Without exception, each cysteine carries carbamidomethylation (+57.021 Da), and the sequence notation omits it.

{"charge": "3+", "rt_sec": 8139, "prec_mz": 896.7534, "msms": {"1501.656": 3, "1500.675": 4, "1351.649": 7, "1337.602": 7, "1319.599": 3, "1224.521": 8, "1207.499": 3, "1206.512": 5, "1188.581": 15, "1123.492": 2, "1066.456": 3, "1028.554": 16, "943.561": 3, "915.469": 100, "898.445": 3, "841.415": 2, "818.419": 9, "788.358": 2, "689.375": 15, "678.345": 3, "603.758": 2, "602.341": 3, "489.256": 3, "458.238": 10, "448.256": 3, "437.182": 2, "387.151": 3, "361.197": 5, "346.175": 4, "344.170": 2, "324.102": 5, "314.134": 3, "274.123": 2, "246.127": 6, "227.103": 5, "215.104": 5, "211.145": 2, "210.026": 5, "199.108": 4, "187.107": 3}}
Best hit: VDGDSWKDYGTLYCLPESLQWR
Probability correct: 99%
Modified residues: only the fixed ones
Calculated mass: 2687.2326 Da
Source protein: Uncharacterized protein (LtaPh_0200400, A0A640K8F8)
Protein positions: 818-839
Species: Leishmania tarentolae
Measured neutral mass: 2687.238 Da
Ions assigned: a2 at 187.107 | int PE-CO at 199.108 | int LP at 211.145 | b2 at 215.104 | int PE at 227.103 | int CL-CO at 246.127 | int CL at 274.123 | int PES at 314.134 | int YC at 324.102 | y2-NH3 at 344.170 | y2 at 361.197 | b4 at 387.151 | y7++ at 458.238 | y3 at 489.256 | y4 at 602.341 | b11-H2O++ at 603.758 | y5 at 689.375 | b7 at 788.358 | y6 at 818.419 | y7-NH3 at 898.445 | y7 at 915.469 | y8 at 1028.554 | b9 at 1066.456 | y9 at 1188.581 | b11-H2O at 1206.512 | b11-NH3 at 1207.499 | b11 at 1224.521 | b12-H2O at 1319.599 | b12 at 1337.602 | y10 at 1351.649 | b13 at 1500.675

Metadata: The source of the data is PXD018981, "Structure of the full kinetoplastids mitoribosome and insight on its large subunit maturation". Species listed for the study: Leishmania tarentolae and Trypanosoma cruzi cruzi. Digestion was done with trypsin. Setup: Q Exactive, HCD.